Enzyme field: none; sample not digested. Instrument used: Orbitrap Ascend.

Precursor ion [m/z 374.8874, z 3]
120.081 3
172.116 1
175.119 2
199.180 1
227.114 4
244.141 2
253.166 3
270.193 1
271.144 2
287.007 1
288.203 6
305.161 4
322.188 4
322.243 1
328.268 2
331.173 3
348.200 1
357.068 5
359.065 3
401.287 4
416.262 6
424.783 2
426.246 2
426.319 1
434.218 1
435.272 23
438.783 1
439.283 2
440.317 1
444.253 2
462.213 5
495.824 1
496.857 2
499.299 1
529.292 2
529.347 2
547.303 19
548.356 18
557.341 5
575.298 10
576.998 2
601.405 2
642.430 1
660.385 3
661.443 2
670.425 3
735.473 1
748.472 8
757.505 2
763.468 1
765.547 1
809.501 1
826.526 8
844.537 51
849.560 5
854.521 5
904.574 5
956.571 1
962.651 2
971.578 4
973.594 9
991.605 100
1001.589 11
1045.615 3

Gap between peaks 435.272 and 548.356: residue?
The residue matching the gap of 113.084 is leucine or isoleucine (L/I), residue mass 113.084.

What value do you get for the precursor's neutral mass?
1121.640 Da, from (m/z − 1.00728) × 3.

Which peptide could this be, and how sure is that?
SRAM[Oxidation]LLRLF
Match probability: 0.95

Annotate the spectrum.
y3: 435.272
y4: 548.356
y5: 661.443
b2: 244.141
b4: 462.213
b5: 575.298
b2-17: 227.114
a4: 434.218
a5: 547.303
imm. F: 120.081

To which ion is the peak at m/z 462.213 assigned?
m/z 462.213 represents b4, namely the first 4 residues (SRAM), charge 1+.

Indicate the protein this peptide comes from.
Sphingosine kinase 1 (SPHK1, Q9NYA1), residues 295 to 303.

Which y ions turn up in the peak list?
y3, y4 and y5.